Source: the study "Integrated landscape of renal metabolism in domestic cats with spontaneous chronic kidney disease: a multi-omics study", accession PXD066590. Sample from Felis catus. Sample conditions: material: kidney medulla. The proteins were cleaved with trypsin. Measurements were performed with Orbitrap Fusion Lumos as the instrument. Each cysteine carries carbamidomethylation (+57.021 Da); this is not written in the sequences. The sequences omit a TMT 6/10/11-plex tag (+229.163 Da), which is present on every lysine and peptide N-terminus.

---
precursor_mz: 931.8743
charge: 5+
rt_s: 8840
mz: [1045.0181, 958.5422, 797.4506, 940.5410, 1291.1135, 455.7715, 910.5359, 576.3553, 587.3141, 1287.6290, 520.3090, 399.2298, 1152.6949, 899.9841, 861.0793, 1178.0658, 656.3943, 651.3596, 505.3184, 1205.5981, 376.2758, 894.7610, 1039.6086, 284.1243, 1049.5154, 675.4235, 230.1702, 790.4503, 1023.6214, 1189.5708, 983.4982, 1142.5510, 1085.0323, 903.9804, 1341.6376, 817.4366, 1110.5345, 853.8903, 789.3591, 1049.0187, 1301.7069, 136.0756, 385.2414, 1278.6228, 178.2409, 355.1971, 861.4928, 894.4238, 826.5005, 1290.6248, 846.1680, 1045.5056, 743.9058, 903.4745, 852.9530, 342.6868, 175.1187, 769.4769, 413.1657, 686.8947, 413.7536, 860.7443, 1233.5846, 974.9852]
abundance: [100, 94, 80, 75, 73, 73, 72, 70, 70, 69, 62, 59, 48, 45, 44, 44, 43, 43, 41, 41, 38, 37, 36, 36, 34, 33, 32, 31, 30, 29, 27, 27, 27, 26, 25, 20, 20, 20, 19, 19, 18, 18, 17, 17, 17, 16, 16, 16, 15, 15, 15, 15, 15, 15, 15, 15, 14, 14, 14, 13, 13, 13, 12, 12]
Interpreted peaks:
| m/z | ion |
|---|---|
| 376.2758 | y1 |
| 505.3184 | y2 |
| 576.3553 | y3 |
| 675.4235 | y4 |
| 790.4503 | y5 |
| 861.4928 | y6 |
| 958.5422 | y7 |
| 1205.5981 | y9 |
| 587.3141 | b3 |
| 342.6868 | b4^2 |
| 797.4506 | b5 |
| 399.2298 | b5^2 |
| 910.5359 | b6 |
| 455.7715 | b6^2 |
| 1023.6214 | b7 |
| 1301.7069 | b9 |
| 651.3596 | b9^2 |
| 284.1243 | PDA internal |
| 136.0756 | immonium Y |
| 230.1702 | tag ion |
Best candidate: HGYPLIIYDVFPDACKEFQDAGEQVVSCPADVAEK
Estimated confidence: strong
Not ruled out: nothing close
Mods: only the fixed ones
Chemical formula: C201[13C]12H323N46[15N]3O63S2
Error: +0.4 ppm
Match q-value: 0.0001
Species: Felis catus
Precursor neutral mass: 4654.335 Da
Residues the ladder does not order: H1-Y3, Y8-D9, V10-V26, S27-C28